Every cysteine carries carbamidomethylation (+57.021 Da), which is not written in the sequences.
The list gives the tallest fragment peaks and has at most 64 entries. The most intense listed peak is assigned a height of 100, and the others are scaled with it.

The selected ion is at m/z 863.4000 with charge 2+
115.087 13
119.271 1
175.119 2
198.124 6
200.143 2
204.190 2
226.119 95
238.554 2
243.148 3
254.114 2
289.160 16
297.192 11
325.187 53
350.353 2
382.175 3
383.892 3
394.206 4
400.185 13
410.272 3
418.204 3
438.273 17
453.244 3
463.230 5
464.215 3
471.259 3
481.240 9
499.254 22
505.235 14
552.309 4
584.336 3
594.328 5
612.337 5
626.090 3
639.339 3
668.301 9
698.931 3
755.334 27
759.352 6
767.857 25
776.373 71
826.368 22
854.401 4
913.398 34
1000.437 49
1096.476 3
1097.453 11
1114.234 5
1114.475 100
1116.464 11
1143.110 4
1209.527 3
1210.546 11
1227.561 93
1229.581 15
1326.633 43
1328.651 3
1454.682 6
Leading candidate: SSPQVLNSSASYSENR
ID confidence: 0.90
Modified residues: none; Calculated monoisotopic mass: 1724.7966 Da; Mass error: -6.4 ppm; Matched intensity: 87%; Protein: Zinc finger and BTB domain-containing protein 44 (ZBTB44, Q8NCP5); Position in protein: 203-218; Taxon: Homo sapiens; Neutral mass: 1724.785 Da
Explained peaks: 175.119 [y1] | 289.160 [y2] | 418.204 [y3] | 505.235 [y4] | 668.301 [y5] | 755.334 [y6] | 826.368 [y7] | 913.398 [y8] | 1000.437 [y9] | 1114.475 [y10] | 1227.561 [y11] | 1326.633 [y12] | 1454.682 [y13] | 776.373 [y14++] | 400.185 [b4] | 499.254 [b5] | 612.337 [b6] | 1096.476 [y10-H2O] | 1097.453 [y10-NH3] | 1210.546 [y11-NH3] | 767.857 [y14-NH3++] | 254.114 [b3-H2O] | 382.175 [b4-H2O] | 481.240 [b5-H2O] | 594.328 [b6-H2O] | 471.259 [a5] | 584.336 [a6] | 854.401 [prec-H2O++] | 198.124 [internal PQ-CO] | 226.119 [internal PQ] | 325.187 [internal PQV] | 438.273 [internal PQVL]

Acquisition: Sample organism: Homo sapiens. Frag. method: HCD.